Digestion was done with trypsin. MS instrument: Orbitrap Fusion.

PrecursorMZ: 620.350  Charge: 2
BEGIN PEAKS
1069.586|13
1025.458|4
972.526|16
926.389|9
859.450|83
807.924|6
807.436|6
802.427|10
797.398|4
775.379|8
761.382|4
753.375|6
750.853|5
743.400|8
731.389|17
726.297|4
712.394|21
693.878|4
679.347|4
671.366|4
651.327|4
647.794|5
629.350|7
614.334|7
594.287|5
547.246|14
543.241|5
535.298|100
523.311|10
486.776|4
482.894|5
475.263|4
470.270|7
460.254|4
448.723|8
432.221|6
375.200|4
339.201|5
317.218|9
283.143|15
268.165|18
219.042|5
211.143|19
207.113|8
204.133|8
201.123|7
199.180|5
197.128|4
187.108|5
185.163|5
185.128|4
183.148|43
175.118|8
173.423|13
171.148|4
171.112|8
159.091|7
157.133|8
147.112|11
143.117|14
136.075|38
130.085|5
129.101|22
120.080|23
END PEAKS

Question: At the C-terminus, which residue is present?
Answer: Residue: lysine (K).

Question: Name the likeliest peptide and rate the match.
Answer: GLPIGAGLEDLGK [almost certain]

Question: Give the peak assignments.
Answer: {"129.101": "y1-H2O", "130.085": "y1-NH3", "143.117": "a2", "147.112": "y1", "171.112": "b2", "183.148": "internal LP-CO", "187.108": "y2-NH3", "204.133": "y2", "211.143": "internal LP", "268.165": "b3", "317.218": "y3", "339.201": "internal PIGA", "486.776": "y10(2+)", "535.298": "y11(2+)", "731.389": "y7", "802.427": "y8", "859.450": "y9", "972.526": "y10", "1069.586": "y11"}

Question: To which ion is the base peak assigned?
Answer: m/z 535.298 is y11(2+): the last 11 residues (PIGAGLEDLGK), charge 2+.

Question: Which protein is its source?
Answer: NIF system FeS cluster assembly NifU N-terminal domain-containing protein (CLOSTASPAR_01820, C0CXU5, [Clostridium] asparagiforme), residues 133 to 145.

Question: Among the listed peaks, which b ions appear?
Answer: b2 and b3.